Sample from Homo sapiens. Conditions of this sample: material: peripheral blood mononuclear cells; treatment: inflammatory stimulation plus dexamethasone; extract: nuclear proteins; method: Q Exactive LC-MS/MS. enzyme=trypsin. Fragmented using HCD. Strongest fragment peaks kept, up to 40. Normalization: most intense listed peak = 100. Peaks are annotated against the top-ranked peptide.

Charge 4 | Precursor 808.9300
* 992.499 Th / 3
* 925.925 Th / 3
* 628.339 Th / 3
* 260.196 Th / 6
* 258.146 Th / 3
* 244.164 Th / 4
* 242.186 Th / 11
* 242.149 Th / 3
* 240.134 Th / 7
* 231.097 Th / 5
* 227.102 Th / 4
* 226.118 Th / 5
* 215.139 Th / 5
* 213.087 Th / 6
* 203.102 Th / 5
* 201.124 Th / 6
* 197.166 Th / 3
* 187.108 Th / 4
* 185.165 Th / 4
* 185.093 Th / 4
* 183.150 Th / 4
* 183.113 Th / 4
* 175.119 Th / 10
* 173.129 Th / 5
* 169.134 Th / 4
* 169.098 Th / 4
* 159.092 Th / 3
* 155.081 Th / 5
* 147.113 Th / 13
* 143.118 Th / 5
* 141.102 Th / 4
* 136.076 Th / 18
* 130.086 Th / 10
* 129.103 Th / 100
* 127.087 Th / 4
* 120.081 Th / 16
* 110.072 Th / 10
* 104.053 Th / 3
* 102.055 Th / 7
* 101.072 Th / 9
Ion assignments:
mz,ion
101.07,imm. Q
102.06,imm. E
104.05,imm. M
129.10,y1-H2O
130.09,y1-NH3
147.11,y1
242.19,b2
260.20,y2
Best candidate: LKTEGSDLC[+57.0215]DRVSEMQKLDAQVKELVLK
Probability: 60%
Observed mass: 3231.691 Da